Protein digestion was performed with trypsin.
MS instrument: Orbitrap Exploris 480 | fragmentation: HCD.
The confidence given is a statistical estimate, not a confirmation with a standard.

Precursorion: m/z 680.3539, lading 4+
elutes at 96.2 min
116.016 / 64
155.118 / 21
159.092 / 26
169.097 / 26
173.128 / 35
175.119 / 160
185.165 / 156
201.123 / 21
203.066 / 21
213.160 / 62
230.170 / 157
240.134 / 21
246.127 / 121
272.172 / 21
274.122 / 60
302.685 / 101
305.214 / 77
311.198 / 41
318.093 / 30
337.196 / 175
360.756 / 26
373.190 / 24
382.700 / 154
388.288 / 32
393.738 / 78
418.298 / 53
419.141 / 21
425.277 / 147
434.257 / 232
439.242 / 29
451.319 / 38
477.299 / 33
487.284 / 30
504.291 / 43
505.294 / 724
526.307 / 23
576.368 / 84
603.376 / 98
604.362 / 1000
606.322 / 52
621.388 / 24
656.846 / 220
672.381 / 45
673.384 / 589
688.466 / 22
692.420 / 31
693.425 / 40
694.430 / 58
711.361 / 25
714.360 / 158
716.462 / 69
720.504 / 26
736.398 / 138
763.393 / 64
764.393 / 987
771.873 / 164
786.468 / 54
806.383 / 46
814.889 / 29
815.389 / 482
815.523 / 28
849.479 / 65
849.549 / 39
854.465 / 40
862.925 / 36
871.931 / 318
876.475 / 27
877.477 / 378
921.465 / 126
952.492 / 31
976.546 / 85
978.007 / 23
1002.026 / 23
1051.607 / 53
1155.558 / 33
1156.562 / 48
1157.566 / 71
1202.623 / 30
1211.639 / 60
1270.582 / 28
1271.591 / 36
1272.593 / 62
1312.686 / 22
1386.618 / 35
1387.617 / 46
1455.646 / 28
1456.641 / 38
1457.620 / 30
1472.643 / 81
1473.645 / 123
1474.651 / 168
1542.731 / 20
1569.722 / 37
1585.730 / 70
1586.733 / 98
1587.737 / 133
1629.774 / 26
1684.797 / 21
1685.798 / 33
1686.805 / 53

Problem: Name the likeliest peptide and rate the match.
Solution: [TMTpro]-EAVC[Carbamidomethyl]IVLSDDTC[Carbamidomethyl]SDEK[TMTpro]IR
Est. probability: 99%

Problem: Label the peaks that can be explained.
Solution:
173.13 → internal LS-CO
175.12 → y1
185.17 → internal IV-CO
201.12 → internal LS
203.07 → internal SD
213.16 → internal IV
246.13 → internal C[Carbamidomethyl]I-CO
274.12 → internal C[Carbamidomethyl]I
305.21 → intact tag
318.09 → internal SDD
360.76 → y3^2
373.19 → internal VC[Carbamidomethyl]I
419.14 → internal SDDT
425.28 → y4^2
434.26 → b1
477.30 → a2
487.28 → b2-H2O
505.29 → b2
526.31 → y6^2
576.37 → a3
604.36 → b3
606.32 → y7^2
656.85 → y8^2
714.36 → y9^2
720.50 → y3
736.40 → a4
764.39 → b4
771.87 → y10^2
806.38 → y11-H2O^2
815.39 → y11^2
849.48 → a5
849.55 → y4
862.93 → y12-H2O^2
871.93 → y12^2
877.48 → b5
921.47 → y13^2
976.55 → b6
978.01 → y14^2
1051.61 → y6
1211.64 → y7
1312.69 → y8
1542.73 → y10
1629.77 → y11

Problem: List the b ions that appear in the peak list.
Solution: b1, b2, b3, b4, b5 and b6.

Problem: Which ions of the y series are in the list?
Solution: y1, y3, y4, y6, y7, y8, y9, y10, y11, y12, y13 and y14.